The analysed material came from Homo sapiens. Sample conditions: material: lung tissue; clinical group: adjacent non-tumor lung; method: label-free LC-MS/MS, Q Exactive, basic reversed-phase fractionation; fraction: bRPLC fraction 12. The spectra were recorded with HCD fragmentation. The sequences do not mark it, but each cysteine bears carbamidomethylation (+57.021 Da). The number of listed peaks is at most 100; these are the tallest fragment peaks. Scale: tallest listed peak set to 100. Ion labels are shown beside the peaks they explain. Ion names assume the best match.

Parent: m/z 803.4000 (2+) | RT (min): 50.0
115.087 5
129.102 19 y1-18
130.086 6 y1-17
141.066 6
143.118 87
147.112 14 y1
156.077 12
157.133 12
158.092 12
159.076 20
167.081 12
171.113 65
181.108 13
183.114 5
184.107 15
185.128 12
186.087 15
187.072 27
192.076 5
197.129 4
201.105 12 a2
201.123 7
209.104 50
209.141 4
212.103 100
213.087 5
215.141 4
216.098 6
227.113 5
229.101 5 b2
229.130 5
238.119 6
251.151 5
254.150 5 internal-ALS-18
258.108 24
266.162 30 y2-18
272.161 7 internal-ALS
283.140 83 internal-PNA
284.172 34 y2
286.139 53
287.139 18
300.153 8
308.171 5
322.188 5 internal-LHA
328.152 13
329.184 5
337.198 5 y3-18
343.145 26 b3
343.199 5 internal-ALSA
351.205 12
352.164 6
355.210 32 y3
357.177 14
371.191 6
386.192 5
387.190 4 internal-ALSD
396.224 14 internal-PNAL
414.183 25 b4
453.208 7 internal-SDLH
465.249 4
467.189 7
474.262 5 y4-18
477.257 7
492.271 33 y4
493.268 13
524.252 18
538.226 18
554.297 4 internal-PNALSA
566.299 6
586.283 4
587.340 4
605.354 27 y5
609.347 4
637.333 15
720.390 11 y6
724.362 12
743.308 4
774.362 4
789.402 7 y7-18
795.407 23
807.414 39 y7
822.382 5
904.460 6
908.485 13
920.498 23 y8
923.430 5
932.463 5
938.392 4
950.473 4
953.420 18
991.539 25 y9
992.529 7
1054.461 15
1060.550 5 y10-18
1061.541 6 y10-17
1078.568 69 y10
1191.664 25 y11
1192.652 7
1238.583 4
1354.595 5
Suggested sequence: MPNALSALSDLHAHK at M+1
Probability: 0.90
Modified residues: none
Theoretical neutral mass: 1603.8141 Da
Intensity explained: 40%
Source protein: Hemoglobin subunit alpha (HBA1, P69905)
Position in protein: 77-91
Taxon: Homo sapiens
Measured neutral mass: 1604.785 Da (M+1 peak)
Residues whose order the peaks leave open: M1-P2